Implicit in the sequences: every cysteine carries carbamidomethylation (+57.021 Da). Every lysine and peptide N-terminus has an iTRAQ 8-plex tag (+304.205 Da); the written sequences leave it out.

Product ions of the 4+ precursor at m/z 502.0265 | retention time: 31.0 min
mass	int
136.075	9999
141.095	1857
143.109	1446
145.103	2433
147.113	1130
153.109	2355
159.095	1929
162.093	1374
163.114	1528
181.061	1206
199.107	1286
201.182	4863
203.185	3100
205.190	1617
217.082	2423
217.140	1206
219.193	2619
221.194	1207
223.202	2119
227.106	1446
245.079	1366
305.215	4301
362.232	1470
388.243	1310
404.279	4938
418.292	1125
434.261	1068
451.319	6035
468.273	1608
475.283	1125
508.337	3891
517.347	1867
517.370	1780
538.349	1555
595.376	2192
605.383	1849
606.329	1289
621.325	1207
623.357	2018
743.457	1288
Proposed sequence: TSQLGDSPFYPGK
How sure: highly likely
Calculated monoisotopic mass: 2004.0778 Da | Matched intensity: 30% | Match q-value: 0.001 | From protein: Nuclear pore complex protein Nup153 (NUP153, A0ABI7YSY5) | Species: Felis catus | Order taken from the database: T1-Y10
Explained peaks:
m/z 451.319: y1
m/z 508.337: y2
m/z 605.383: y3
m/z 475.283: b2-18
m/z 136.075: imm(Y)
m/z 305.215: tag ion

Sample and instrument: Organism(s): Felis catus. Experimental condition: time: 7 days post-infection. Digestion: trypsin. Instrument: TripleTOF 5600.